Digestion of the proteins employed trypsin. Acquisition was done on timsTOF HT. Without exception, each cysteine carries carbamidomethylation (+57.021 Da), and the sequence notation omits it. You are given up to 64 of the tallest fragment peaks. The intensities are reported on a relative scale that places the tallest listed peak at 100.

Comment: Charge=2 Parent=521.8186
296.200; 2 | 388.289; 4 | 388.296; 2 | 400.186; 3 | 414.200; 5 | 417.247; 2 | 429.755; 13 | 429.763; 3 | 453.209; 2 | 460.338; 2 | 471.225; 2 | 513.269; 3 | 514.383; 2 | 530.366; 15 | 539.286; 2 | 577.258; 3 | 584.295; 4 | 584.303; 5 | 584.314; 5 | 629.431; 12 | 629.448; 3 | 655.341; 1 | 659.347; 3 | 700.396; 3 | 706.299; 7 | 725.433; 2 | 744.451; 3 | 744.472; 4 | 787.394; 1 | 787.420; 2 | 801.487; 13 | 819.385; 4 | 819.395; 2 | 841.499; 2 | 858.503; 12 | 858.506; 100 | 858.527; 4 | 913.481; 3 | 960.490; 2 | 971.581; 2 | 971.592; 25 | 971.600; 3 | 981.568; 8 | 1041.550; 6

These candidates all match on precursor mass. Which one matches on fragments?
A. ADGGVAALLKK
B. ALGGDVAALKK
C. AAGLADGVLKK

It is B, ALGGDVAALKK. Matching the b and y ions to the spectrum gives 5 for A, 12 for B and 3 for C.

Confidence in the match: 99%
Labelled peaks:
mz,ion
971.59,y10
530.37,y5
801.49,y8
429.76,y9^2
629.43,y6
858.50,y9
584.30,b7
414.20,b5
388.29,y3
744.47,y7
513.27,b6
655.34,b8